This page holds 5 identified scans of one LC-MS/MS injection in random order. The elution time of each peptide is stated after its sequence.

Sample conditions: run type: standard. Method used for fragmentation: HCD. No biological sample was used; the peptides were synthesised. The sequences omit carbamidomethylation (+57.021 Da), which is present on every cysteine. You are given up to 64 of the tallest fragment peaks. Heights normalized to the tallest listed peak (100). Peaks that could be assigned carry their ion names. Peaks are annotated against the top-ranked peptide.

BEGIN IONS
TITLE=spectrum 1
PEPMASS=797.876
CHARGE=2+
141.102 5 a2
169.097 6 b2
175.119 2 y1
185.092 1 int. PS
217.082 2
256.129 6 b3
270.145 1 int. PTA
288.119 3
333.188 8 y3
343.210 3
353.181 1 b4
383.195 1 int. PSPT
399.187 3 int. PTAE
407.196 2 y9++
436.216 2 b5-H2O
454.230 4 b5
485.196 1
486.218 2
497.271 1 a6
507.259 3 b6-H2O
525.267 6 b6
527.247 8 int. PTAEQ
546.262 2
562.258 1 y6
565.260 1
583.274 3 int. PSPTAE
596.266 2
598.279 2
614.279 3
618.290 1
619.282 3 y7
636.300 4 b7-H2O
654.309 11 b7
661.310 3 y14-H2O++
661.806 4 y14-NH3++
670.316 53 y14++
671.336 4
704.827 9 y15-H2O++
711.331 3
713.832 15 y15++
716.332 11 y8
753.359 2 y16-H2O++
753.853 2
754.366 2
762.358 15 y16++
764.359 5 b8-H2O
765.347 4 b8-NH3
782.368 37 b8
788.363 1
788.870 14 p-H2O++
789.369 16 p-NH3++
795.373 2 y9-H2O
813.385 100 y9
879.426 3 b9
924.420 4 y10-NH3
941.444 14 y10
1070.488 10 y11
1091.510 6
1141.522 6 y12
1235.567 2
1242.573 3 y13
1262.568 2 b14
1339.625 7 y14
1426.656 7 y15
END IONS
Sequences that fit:
- APSPTAEQPPGGGDSAR: confident, 99%
Elution time: 17.0 minutes

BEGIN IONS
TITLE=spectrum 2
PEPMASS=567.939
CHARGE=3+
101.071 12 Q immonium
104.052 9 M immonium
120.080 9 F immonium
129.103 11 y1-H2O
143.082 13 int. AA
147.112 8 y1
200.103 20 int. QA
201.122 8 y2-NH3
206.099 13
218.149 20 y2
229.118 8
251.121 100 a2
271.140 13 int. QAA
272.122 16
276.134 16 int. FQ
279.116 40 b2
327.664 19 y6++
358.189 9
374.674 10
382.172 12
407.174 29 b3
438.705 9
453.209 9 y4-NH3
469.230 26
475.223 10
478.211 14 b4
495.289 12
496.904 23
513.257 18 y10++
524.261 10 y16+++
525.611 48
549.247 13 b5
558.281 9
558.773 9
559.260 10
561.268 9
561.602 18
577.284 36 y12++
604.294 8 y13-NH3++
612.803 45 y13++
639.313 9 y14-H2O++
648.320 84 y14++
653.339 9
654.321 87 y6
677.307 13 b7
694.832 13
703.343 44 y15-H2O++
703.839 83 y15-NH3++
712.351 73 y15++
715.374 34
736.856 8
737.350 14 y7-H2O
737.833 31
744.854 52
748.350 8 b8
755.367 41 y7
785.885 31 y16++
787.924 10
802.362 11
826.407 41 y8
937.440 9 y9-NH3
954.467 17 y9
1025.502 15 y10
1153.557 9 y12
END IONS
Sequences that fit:
- MFQAAGAAQATPSHDAK: confident, 99%
Elution time: 20.8 minutes

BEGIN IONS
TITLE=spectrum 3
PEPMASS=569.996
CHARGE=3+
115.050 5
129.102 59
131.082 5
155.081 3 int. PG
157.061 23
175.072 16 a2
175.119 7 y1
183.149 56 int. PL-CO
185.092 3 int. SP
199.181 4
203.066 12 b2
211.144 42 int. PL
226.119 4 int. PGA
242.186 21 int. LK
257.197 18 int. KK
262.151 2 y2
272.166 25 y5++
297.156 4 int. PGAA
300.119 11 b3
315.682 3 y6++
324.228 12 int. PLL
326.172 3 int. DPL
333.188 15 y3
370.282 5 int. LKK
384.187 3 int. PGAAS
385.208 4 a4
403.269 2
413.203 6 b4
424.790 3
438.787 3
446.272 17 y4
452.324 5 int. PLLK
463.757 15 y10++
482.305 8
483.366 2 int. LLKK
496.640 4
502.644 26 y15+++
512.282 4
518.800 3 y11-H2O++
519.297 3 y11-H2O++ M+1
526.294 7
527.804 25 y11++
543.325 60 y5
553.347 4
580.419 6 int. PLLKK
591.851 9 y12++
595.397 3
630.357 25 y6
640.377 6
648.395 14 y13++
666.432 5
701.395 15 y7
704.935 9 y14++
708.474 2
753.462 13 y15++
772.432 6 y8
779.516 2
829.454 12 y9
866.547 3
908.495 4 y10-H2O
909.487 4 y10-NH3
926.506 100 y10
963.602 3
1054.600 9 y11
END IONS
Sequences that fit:
- SDPLLKKPGAASPLASR: confident, 99%
Elution time: 25.8 minutes

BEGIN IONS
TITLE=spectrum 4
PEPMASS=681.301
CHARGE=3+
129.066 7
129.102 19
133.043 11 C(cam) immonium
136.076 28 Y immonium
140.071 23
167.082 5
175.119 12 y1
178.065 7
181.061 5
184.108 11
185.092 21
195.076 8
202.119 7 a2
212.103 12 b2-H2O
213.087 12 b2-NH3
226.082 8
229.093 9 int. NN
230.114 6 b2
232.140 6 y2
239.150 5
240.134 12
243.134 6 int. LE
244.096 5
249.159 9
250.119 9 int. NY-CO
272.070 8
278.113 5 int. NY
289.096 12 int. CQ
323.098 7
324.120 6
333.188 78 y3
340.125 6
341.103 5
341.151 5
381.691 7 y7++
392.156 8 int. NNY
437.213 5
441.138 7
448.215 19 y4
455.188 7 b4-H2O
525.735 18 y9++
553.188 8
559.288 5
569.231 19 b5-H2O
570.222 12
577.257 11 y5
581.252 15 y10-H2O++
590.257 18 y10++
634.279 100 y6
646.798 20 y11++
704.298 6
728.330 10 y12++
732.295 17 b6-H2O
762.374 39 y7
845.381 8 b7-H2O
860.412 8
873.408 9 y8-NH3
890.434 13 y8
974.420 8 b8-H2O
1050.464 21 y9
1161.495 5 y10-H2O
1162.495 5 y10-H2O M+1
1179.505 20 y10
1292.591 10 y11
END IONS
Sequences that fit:
- QTENNYLECQKGEDTGR: confident, 99%
Elution time: 19.6 minutes

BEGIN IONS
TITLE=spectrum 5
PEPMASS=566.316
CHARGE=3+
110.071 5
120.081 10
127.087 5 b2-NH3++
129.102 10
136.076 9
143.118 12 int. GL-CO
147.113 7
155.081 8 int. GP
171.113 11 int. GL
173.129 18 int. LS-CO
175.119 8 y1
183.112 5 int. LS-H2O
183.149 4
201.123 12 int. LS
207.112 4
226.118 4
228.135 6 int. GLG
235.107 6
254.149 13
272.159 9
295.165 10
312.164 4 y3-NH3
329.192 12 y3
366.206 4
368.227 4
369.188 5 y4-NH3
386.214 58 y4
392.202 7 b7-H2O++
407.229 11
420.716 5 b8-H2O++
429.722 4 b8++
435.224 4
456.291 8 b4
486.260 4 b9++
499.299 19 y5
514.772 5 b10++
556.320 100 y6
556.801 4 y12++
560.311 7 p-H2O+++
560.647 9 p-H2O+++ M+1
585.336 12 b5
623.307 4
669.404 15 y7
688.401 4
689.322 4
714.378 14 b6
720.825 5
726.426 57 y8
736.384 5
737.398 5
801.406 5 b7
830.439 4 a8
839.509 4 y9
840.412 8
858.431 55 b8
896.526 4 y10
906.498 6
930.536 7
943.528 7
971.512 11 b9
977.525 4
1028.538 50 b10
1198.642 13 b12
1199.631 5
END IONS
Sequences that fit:
- RLSVEESGLGLGLGPGR: confident, 99%
Elution time: 37.8 minutes